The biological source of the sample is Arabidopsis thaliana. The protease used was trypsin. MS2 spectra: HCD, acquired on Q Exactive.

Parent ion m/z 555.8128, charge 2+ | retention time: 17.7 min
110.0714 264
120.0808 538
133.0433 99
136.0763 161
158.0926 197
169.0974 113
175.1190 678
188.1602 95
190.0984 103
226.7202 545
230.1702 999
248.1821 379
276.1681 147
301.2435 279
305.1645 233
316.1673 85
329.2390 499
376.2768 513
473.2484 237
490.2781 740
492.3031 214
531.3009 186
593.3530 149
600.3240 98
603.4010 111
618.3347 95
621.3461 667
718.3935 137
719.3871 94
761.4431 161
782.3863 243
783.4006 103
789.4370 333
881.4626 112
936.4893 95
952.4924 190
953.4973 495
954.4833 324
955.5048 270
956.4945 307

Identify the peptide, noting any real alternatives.
[TMT6plex]-VYEPAFR (90%)

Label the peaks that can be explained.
{"imm. F": 120.0808, "imm. Y": 136.0763, "y1-NH3": 158.0926, "int. PA": 169.0974, "y1": 175.1190, "tag ion": 230.1702, "a1": 301.2435, "y2-NH3": 305.1645, "int. PAF": 316.1673, "b1": 329.2390, "y4-NH3": 473.2484, "y4": 490.2781, "b2": 492.3031, "a3": 593.3530, "b3": 621.3461, "b4": 718.3935, "b4 isotope": 719.3871, "a5": 761.4431, "y6": 782.3863, "y6 isotope": 783.4006, "b5": 789.4370}

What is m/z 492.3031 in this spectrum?
m/z 492.3031 is labelled b2, which refers to the first 2 residues (VY), charge 1+.